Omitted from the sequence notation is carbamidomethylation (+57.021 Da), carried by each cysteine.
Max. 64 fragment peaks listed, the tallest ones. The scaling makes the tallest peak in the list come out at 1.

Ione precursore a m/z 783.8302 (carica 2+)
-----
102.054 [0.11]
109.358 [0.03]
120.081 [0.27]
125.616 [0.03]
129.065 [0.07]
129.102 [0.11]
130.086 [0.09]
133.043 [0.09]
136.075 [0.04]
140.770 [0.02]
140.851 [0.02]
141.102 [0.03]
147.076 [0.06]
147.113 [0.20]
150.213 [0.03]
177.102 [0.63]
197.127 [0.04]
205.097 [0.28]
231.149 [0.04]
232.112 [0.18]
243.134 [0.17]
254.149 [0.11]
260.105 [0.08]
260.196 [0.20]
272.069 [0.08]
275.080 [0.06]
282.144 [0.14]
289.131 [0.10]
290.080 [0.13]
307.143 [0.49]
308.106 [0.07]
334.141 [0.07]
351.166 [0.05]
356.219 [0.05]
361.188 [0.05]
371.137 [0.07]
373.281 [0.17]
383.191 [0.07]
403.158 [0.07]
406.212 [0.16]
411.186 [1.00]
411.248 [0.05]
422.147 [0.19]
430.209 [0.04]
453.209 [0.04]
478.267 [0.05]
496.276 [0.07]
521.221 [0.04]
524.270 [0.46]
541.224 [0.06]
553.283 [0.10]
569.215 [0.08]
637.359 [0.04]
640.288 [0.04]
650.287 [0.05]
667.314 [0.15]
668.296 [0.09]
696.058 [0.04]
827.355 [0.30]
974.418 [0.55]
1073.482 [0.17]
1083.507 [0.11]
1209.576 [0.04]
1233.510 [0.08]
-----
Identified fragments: {"y1 +K": 147.113, "y2 +C": 307.143, "y3 +V": 406.212, "y4 +F": 553.283, "y5 +N": 667.314, "y6 +C": 827.355, "y7 +F": 974.418, "y8 +V": 1073.482, "y9 +C": 1233.510, "b2 +GF": 205.097, "b3 +E": 334.141, "y1-H2O": 129.102, "y1-NH3": 130.086, "y2-H2O": 289.131, "y5-NH3": 650.287, "a2": 177.102, "CV-CO internal": 232.112, "CV internal": 260.105, "EC-H2O internal": 272.069, "CN internal": 275.080, "EC internal": 290.080, "FC internal": 308.106, "NFV internal": 361.188, "FCN internal": 422.147, "FCNF internal": 569.215, "E immonium": 102.054, "F immonium": 120.081, "C(cam) immonium": 133.043}
Possible sequences:
- GFECVFCNFVCK	99%
PTMs: only the fixed ones
Theoretical neutral mass: 1565.6465 Da
Share of listed intensity explained: 57%
Observed mass: 1565.646 Da

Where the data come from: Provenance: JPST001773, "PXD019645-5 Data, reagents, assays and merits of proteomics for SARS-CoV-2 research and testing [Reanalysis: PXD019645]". For digestion, trypsin was used. The spectra were recorded on Orbitrap Fusion Lumos.